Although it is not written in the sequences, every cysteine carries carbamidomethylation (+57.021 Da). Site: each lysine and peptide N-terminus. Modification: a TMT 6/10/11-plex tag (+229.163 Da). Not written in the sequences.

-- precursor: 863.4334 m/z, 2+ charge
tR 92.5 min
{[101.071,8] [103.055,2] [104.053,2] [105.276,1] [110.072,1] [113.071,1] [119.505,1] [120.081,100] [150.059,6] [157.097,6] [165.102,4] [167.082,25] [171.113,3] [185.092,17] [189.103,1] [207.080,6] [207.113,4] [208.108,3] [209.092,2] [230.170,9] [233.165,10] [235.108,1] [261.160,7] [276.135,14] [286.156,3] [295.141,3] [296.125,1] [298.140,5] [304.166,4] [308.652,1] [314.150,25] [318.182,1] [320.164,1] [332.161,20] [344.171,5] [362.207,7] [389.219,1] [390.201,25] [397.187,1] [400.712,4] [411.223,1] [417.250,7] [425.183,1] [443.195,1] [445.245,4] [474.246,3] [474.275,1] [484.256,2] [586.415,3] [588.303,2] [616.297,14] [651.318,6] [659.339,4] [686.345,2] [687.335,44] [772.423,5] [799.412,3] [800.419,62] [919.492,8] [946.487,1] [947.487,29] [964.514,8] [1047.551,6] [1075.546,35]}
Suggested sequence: CPEALFQPSFIGM
Estimated confidence: possible, 50%
Other candidates: CPEALFQPSFLGM (possible, 50%)
Mass alone cannot separate the I and L versions.
Annotated peaks, taking the likeliest candidate:
* 120.08 = immonium F
* 800.42 = b5+
* 687.34 = b4+
* 1075.55 = b7+
* 947.49 = b6+
* 390.20 = b1+
* 314.15 = internal-PSF-H2O
* 167.08 = internal-PS-H2O
* 332.16 = internal-PSF
* 185.09 = internal-PS
* 276.14 = internal-FQ
* 616.30 = b3+
* 233.17 = internal-LF-CO
* 230.17 = whole tag
* 101.07 = immonium Q
* 919.49 = a6+
* 362.21 = a1+
* 261.16 = internal-LF
* 157.10 = internal-PS-CO
* 1047.55 = a7+
* 150.06 = y1+
* 651.32 = y6+
* 207.08 = y2+
* 298.14 = internal-PEA
* 772.42 = a5+
* 659.34 = a4+
* 207.11 = internal-SF-CO
* 445.25 = internal-PSFI
* 171.11 = internal-IG
* 588.30 = a3+
* 104.05 = immonium M
* 318.18 = internal-FIG
* 235.11 = internal-SF
* 320.16 = y3+
* 411.22 = internal-PEAL
* 389.22 = internal-LFQ

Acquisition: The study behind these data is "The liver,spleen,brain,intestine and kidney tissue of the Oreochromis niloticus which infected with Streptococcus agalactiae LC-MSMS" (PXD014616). The origin of the sample is Oreochromis niloticus niloticus. Tissue lysis in urea/SDS, reduction, alkylation, trypsin digestion, TMT labelling, pooling, high-pH reversed-phase fractionation, then nanoLC C18 with Q Exactive MS/MS (m/z 350-1300). The sample: fraction: 5. Peptides were produced with trypsin as the protease. Instrument: Q Exactive, HCD.